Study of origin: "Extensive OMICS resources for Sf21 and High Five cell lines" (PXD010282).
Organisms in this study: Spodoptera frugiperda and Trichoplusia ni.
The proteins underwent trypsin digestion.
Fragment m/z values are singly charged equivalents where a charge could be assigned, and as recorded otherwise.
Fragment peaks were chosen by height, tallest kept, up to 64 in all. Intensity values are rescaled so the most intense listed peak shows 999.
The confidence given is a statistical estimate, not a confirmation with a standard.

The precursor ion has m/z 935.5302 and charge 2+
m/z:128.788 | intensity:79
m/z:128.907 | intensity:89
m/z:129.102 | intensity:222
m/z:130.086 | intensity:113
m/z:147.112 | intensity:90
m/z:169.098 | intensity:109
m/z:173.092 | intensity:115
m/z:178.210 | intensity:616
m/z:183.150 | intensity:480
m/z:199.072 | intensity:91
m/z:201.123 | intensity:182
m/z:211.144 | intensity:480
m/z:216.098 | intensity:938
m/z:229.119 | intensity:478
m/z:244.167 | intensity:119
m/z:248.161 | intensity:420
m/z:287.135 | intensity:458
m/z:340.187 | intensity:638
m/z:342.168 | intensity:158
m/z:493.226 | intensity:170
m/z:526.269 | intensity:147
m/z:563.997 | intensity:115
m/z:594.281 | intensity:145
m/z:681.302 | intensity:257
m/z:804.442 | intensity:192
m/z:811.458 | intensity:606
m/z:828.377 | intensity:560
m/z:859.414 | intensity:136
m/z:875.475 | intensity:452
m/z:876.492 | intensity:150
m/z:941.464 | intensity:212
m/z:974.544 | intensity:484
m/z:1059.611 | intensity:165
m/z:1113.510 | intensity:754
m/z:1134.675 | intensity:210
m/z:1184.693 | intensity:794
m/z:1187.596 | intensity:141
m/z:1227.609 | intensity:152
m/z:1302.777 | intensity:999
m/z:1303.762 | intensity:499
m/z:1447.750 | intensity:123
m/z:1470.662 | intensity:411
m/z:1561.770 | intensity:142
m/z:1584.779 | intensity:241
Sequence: VEPIEPAPLLPVIEEPK, probability 0.90
Modified residues: none
Formula: C88H144N18O26
Share of listed intensity explained: 27%
Bonds covered: 6 of 16
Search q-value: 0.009
Organism: Trichoplusia ni
Measured neutral mass: 1869.046 Da
Stretches of unproven order: V1-E2, P3-E5, P6-A7, P8-L10, P11-E15
Assignments:
- y1-H2O, 129.102
- y1-NH3, 130.086
- y1, 147.112
- a2, 201.123
- b2, 229.119
- y2, 244.167
- int. EPI, 340.187
- y7, 811.458
- b10, 1059.611
- y10, 1134.675
- y12, 1302.777